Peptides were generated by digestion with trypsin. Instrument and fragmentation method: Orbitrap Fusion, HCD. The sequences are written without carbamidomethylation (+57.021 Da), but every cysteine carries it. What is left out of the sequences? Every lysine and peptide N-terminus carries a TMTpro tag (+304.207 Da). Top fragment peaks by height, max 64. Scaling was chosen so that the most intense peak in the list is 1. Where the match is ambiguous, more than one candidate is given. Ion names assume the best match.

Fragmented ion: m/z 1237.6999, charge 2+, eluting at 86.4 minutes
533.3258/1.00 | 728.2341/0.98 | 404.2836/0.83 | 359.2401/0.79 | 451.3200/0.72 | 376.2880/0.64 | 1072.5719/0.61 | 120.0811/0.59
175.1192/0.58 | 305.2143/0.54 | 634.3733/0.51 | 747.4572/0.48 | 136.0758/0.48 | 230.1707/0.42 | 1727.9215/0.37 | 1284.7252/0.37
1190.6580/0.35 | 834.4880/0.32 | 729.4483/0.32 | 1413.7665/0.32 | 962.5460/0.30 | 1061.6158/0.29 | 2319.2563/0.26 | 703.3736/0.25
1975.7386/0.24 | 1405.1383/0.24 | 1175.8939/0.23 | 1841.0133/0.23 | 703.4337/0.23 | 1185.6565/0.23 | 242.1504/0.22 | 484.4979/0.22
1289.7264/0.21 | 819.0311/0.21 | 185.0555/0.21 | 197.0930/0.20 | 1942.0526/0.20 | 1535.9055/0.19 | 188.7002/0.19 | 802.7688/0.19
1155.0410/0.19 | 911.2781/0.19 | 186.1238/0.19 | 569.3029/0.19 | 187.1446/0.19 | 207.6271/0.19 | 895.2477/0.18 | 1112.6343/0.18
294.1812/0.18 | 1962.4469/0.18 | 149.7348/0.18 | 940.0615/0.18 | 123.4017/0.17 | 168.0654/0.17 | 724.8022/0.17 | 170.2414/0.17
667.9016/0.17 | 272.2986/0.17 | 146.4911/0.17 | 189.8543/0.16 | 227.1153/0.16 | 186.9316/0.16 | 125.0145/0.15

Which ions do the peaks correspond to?
ion	m/z
y1	175.12
y3	359.24
y7	703.37
y10	1072.57
y11	1185.66
y12	1284.73
y13	1413.77
y16	1727.92
y17	1841.01
y18	1942.05
b1	404.28
b2	533.33
b3	634.37
b4	747.46
b5	834.49
b6	962.55
b7	1061.62
b8	1190.66
b9	1289.73
b4-H2O	729.45
a1	376.29
int. LQ	242.15
cleaved tag	305.21

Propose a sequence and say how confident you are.
VETLSQVEVILQQSAADIAR
How sure: 99%
Close rivals: n/a

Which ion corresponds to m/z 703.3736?
m/z 703.3736 is due to y7, that is, the last 7 residues (SAADIAR), charge 1+.

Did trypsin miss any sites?
No missed cleavages.

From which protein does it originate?
Laminin subunit beta-1 (Lamb1, A0A8I5ZQ25), residues 1599 to 1618.